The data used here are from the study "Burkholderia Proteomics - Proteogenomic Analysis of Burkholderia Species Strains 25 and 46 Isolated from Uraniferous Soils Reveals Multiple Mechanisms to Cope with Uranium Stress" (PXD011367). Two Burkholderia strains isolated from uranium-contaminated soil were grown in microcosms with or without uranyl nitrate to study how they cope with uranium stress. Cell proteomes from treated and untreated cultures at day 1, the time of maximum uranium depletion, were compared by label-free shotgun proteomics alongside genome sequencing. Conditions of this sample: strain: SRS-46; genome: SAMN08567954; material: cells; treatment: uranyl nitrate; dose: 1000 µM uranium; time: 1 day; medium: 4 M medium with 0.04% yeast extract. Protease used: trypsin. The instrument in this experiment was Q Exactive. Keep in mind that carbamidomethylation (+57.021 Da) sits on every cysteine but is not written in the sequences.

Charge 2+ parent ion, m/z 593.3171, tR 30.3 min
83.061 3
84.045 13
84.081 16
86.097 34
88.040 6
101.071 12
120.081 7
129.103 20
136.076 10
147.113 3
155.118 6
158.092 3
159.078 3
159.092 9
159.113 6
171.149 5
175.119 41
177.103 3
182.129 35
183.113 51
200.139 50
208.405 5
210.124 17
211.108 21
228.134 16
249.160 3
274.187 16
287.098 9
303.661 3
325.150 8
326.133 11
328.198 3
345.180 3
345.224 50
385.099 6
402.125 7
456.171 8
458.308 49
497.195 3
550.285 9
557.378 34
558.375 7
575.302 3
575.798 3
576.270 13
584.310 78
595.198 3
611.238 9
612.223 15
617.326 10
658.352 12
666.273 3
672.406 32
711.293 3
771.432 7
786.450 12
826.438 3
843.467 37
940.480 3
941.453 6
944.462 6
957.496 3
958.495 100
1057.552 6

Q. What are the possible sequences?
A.
1) QVDGNDVIAVR | very strong

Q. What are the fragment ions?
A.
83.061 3 n/a
84.045 13 imm Q-NH3
84.081 16 n/a
86.097 34 imm L/I
88.040 6 imm D
101.071 12 a1+
120.081 7 n/a
129.103 20 n/a
136.076 10 n/a
147.113 3 n/a
155.118 6 n/a
158.092 3 y1-NH3+
159.078 3 n/a
159.092 9 n/a
159.113 6 n/a
171.149 5 n/a
175.119 41 y1+
177.103 3 n/a
182.129 35 n/a
183.113 51 n/a
200.139 50 a2+
208.405 5 n/a
210.124 17 b2-H2O+
211.108 21 b2-NH3+
228.134 16 b2+
249.160 3 n/a
274.187 16 y2+
287.098 9 internal DGN
303.661 3 n/a
325.150 8 b3-H2O+
326.133 11 b3-NH3+
328.198 3 y3-NH3+
345.180 3 n/a
345.224 50 y3+
385.099 6 n/a
402.125 7 internal DGND
456.171 8 n/a
458.308 49 y4+
497.195 3 b5-NH3+
550.285 9 n/a
557.378 34 y5+
558.375 7 n/a
575.302 3 n/a
575.798 3 n/a
576.270 13 n/a
584.310 78 precursor-H2O++
595.198 3 n/a
611.238 9 b6-H2O+
612.223 15 b6-NH3+
617.326 10 n/a
658.352 12 n/a
666.273 3 n/a
672.406 32 y6+
711.293 3 b7-NH3+
771.432 7 n/a
786.450 12 y7+
826.438 3 y8-NH3+
843.467 37 y8+
940.480 3 y9-H2O+
941.453 6 n/a
944.462 6 n/a
957.496 3 n/a
958.495 100 y9+
1057.552 6 n/a

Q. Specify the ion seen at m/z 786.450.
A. m/z 786.450 represents y7+, namely the last 7 residues (NDVIAVR), charge 1+.

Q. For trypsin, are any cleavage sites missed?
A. Count: 0.

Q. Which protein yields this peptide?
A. Pyruvate dehydrogenase E1 component subunit alpha (WT26_18245, A0A1B4PUX5, Burkholderia cepacia), residues 221 to 231; it is shared, with other genes numbering 13.

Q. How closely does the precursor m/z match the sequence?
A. Expected m/z 593.3148; deviation +4.0 ppm.